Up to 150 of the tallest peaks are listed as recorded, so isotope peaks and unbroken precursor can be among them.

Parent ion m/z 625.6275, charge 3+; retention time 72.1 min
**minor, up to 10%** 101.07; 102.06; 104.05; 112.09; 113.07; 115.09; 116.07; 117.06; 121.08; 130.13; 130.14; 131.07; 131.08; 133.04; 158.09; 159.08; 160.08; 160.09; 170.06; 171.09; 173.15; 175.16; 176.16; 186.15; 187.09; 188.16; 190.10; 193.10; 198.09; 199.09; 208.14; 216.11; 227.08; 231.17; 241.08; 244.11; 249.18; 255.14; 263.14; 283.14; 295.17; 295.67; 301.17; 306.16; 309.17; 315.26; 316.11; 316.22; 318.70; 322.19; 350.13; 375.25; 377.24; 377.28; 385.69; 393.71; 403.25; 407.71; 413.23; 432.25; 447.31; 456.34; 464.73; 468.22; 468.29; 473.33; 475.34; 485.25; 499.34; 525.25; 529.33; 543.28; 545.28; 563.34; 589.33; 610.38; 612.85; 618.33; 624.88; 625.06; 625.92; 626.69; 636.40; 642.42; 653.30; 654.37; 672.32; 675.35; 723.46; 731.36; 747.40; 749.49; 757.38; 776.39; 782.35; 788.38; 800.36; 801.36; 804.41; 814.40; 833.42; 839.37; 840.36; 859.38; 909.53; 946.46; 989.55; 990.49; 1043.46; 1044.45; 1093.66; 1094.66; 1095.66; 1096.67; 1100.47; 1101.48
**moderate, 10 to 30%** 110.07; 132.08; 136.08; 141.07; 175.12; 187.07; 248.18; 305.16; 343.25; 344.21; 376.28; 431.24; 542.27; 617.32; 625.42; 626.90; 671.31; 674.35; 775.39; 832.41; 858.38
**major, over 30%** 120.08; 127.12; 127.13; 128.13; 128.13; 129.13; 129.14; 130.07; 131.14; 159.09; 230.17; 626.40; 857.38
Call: (tmt)-NSWGTGWGEEGYFR
ID confidence: 0.99
PTMs: a TMT 6/10/11-plex tag on the N-terminus
Molecular formula: C83[13C]4H116N21[15N]O25
Calculated monoisotopic mass: 1873.8587 Da
Mass error: +1.1 ppm
Explained intensity: 67%
Cleavages seen: 13 of 13
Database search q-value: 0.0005
Protein: Dipeptidyl peptidase 1 (CTSC, I3JC51)
Species: Oreochromis niloticus
Residues whose order the peaks leave open: none
Matched peaks: 159.09: Imm-W, 131.14: reporter ion, 128.13: reporter ion, 230.17: cleaved tag, 128.13: reporter ion, 129.13: reporter ion, 129.14: reporter ion, 127.13: reporter ion, 127.12: reporter ion, 857.38: y7, 120.08: Imm-F, 136.08: Imm-Y, 175.12: y1, 431.24: b2, 542.27: y4, 832.41: b6, 671.31: y5, 858.38: y7+i, 674.35: b4, 344.21: b1, 617.32: b3, 305.16: y2-NH3, 141.07: internal-GT-H2O, 775.39: b5, 187.07: internal-GE, 102.06: Imm-E, 160.09: Imm-W+i, 159.08: internal-GT, 589.33: a3, 216.11: internal-WG-CO, 158.09: y1-NH3, 322.19: y2, 244.11: internal-WG, 800.36: y6, 833.42: b6+i, 403.25: a2, 543.28: y4+i, 747.40: a5, 672.32: y5+i, 859.38: y7+2i, 814.40: b6-H2O, 130.13: reporter ion, 1100.47: y9, 432.25: b2+i, 675.35: b4+i, 1043.46: y8, 231.17: cleaved tag+i, 776.39: b5+i, 121.08: Imm-F+i, 316.11: internal-GEE, 316.22: a1, 653.30: y5-H2O, 112.09: Imm-R-NH3, 485.25: y3, 131.08: internal-GT-CO, 306.16: y2-NH3+i, 840.36: y7-NH3, 1101.48: y9+i, 804.41: a6, 130.14: reporter ion, 839.37: y7-H2O, 801.36: y6+i, 1044.45: y8+i, 618.33: b3+i, 413.23: b2-H2O, 350.13: internal-EGY, 757.38: b5-H2O, 468.22: y3-NH3, 782.35: y6-H2O, 525.25: y4-NH3

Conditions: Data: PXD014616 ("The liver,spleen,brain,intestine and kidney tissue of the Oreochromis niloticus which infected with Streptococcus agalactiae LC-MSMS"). The sample derives from Oreochromis niloticus niloticus. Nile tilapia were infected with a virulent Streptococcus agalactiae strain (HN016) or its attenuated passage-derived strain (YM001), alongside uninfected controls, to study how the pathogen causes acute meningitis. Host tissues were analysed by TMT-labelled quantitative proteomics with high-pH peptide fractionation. Sample details: fraction: 10. Proteins were proteolysed with trypsin. Instrument: Q Exactive; fragmentation: HCD.